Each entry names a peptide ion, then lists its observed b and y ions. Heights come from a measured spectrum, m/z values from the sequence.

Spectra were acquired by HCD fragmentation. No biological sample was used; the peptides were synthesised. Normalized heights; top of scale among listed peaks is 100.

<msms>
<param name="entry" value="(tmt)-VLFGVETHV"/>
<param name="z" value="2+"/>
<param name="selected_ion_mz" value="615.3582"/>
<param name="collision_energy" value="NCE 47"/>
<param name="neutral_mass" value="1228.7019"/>
<mz_array>255.145 329.239 356.193 442.323 485.235 589.391 646.413 745.481 874.524</mz_array>
<intensity_array>54 100 5 69 1 29 78 21 11</intensity_array>
<ann>"y2" "b1" "y3" "b2" "y4" "b3" "b4" "b5" "b6"</ann>
</msms>

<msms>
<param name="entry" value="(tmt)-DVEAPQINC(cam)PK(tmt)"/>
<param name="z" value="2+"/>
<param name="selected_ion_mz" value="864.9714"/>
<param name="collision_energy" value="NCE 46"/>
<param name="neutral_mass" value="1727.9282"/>
<mz_array>345.197 376.276 444.266 473.328 573.308 633.359 643.342 644.345 741.398 747.402 860.486 869.457 1085.598</mz_array>
<intensity_array>100 15 33 36 72 5 2 32 4 5 2 8 1</intensity_array>
<ann>"b1" "y1" "b2" "y2" "b3" "y3" "y9²⁺" "b4" "b5" "y4" "y5" "b6" "y7"</ann>
</msms>

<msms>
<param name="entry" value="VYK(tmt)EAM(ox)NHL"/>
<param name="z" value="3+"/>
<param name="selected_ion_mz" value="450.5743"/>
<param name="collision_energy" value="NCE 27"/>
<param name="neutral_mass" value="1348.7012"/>
<mz_array>132.102 263.139 269.161 310.702 530.239 544.292 601.276 620.397 625.824 730.319 749.440</mz_array>
<intensity_array>5 22 10 21 17 100 22 8 50 21 3</intensity_array>
<ann>"y1" "b2" "y2" "b3²⁺" "y4" "y7²⁺" "y5" "b3" "y8²⁺" "y6" "b4"</ann>
</msms>

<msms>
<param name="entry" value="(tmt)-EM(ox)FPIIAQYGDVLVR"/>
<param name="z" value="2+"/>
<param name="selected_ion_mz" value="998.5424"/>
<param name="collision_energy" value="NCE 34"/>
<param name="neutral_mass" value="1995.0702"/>
<mz_array>175.119 274.187 359.213 387.271 486.340 506.248 601.367 653.317 658.388 672.388 745.922 750.369 821.452 863.453 949.510 976.538 1020.547 1047.575 1133.631 1175.633 1246.715 1338.697 1343.768 1490.837 1510.745</mz_array>
<intensity_array>52 6 66 10 100 30 4 29 8 2 2 2 9 15 9 18 26 8 12 6 4 1 45 7 4</intensity_array>
<ann>"y1" "y2" "b1" "y3" "y4" "b2" "y5" "b3" "y6" "y12²⁺" "y13²⁺" "b4" "y7" "b5" "y8" "b6" "y9" "b7" "y10" "b8" "y11" "b9" "y12" "y13" "b11"</ann>
</msms>

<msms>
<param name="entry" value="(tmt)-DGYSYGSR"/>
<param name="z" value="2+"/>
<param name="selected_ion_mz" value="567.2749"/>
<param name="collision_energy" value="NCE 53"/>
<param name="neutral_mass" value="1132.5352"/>
<mz_array>175.119 262.151 319.172 345.197 402.219 482.236 565.282 569.268 652.314 789.353</mz_array>
<intensity_array>76 9 13 100 42 8 32 8 23 26</intensity_array>
<ann>"y1" "y2" "y3" "b1" "b2" "y4" "b3" "y5" "b4" "y7"</ann>
</msms>

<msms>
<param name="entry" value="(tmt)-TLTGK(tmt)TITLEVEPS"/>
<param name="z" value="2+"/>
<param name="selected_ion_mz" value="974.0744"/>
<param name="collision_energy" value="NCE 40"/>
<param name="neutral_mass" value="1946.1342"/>
<mz_array>106.050 203.103 331.218 444.302 545.350 587.384 602.371 637.908 694.450 758.971 808.505 873.027 959.629 1060.677 1173.761 1274.808 1387.892 1516.935</mz_array>
<intensity_array>10 89 36 22 16 51 6 100 51 99 10 4 9 8 5 7 3 4</intensity_array>
<ann>"y1" "y2" "b1" "b2" "b3" "b7²⁺" "b4" "b8²⁺" "b9²⁺" "b10²⁺" "b11²⁺" "b12²⁺" "b5" "b6" "b7" "b8" "b9" "b10"</ann>
</msms>

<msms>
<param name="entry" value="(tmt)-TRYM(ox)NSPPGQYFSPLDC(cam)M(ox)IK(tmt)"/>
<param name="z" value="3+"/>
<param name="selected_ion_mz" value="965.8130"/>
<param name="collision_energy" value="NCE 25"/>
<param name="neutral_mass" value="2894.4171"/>
<mz_array>376.276 489.360 499.750 561.298 604.814 678.349 689.343 770.874 796.426 797.418 844.409 887.925 911.461 949.473 992.989 998.493 1050.507 1121.590 1208.622 1355.690</mz_array>
<intensity_array>29 7 7 71 21 7 36 43 50 14 64 100 29 43 21 21 64 64 36 14</intensity_array>
<ann>"y1" "y2" "b6²⁺" "y7²⁺" "y8²⁺" "y9²⁺" "b10²⁺" "b11²⁺" "y4" "b4" "b12²⁺" "b13²⁺" "b5" "y14²⁺" "y15²⁺" "b6" "b16²⁺" "y7" "y8" "y9"</ann>
</msms>

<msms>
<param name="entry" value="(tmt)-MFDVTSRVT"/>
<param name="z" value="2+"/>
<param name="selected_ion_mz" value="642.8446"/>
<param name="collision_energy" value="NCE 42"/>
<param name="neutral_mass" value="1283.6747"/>
<mz_array>120.066 219.134 361.211 375.235 462.267 508.279 533.781 563.315 623.306 662.383 722.374 777.410 823.422 910.454 1066.555</mz_array>
<intensity_array>4 3 20 2 6 10 15 4 100 32 29 7 15 9 5</intensity_array>
<ann>"y1" "y2" "b1" "y3" "y4" "b2" "b7²⁺" "y5" "b3" "y6" "b4" "y7" "b5" "b6" "b7"</ann>
</msms>

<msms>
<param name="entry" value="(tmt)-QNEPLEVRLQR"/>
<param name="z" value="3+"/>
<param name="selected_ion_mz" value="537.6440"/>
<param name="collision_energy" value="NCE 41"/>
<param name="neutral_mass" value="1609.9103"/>
<mz_array>175.119 286.685 303.178 336.219 358.229 400.741 416.262 457.283 472.272 505.809 570.330 572.363 598.335 601.314 627.352 654.877 671.431 698.367 718.907 800.474 811.451 940.494 1010.611 1039.562 1139.653 1195.663 1253.696</mz_array>
<intensity_array>59 2 10 72 40 3 24 2 71 50 4 2 7 100 11 2 6 8 11 3 14 13 9 2 1 1 4</intensity_array>
<ann>"y1" "y4²⁺" "y2" "y5²⁺" "b1" "y6²⁺" "y3" "y7²⁺" "b2" "y8²⁺" "y9²⁺" "y4" "b8²⁺" "b3" "y10²⁺" "b9²⁺" "y5" "b4" "b10²⁺" "y6" "b5" "b6" "y8" "b7" "y9" "b8" "y10"</ann>
</msms>

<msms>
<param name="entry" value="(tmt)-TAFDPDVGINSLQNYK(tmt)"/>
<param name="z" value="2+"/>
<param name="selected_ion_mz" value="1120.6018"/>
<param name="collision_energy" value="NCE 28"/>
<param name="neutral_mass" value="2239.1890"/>
<mz_array>331.218 376.276 402.255 539.339 549.323 653.382 664.350 781.441 788.930 876.430 894.525 975.498 981.557 1032.520 1095.600 1145.604 1259.647 1265.705 1364.774 1576.853 1691.880 1864.928</mz_array>
<intensity_array>6 9 7 4 7 7 100 7 3 18 2 7 4 3 7 4 2 10 14 39 3 2</intensity_array>
<ann>"b1" "y1" "b2" "y2" "b3" "y3" "b4" "y4" "y12²⁺" "b6" "y5" "b7" "y6" "b8" "y7" "b9" "b10" "y9" "y10" "y12" "y13" "b15"</ann>
</msms>

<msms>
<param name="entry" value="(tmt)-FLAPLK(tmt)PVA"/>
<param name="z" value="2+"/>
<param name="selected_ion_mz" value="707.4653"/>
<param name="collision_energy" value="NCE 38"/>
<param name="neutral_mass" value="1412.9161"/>
<mz_array>286.176 377.239 427.289 490.323 561.360 564.881 613.407 643.434 658.413 662.941 756.518 771.497 853.571 924.608 1037.692 1128.755</mz_array>
<intensity_array>9 66 1 65 81 100 4 18 4 22 3 9 43 15 7 2</intensity_array>
<ann>"y3" "b1" "y6²⁺" "b2" "b3" "b6²⁺" "b7²⁺" "y4" "b4" "b8²⁺" "y5" "b5" "y6" "y7" "y8" "b6"</ann>
</msms>

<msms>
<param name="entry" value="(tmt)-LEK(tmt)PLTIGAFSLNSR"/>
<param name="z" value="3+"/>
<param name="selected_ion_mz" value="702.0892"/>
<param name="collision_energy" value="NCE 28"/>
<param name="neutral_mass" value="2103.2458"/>
<mz_array>175.119 343.254 415.281 472.297 520.349 570.873 576.310 627.415 655.926 691.445 723.378 764.979 794.416 808.495 816.985 851.437 865.037 881.507 922.058 964.521 965.574 1065.569 1275.706</mz_array>
<intensity_array>23 20 91 25 81 100 13 80 49 80 24 39 14 29 41 55 9 22 11 24 21 19 15</intensity_array>
<ann>"y1" "b1" "b3²⁺" "b2" "b5²⁺" "b6²⁺" "y5" "b7²⁺" "b8²⁺" "b9²⁺" "y6" "b10²⁺" "y7" "b11²⁺" "y13²⁺" "y8" "b12²⁺" "y14²⁺" "b13²⁺" "y9" "b14²⁺" "y10" "y12"</ann>
</msms>

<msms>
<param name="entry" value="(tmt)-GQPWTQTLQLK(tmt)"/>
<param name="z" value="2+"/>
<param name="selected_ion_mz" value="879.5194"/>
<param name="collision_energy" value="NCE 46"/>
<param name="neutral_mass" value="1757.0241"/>
<mz_array>287.192 376.276 415.250 489.360 512.303 617.418 698.382 730.502 799.430 831.550 927.489 959.609 1028.536</mz_array>
<intensity_array>96 37 100 20 10 11 15 5 10 5 6 2 3</intensity_array>
<ann>"b1" "y1" "b2" "y2" "b3" "y3" "b4" "y4" "b5" "y5" "b6" "y6" "b7"</ann>
</msms>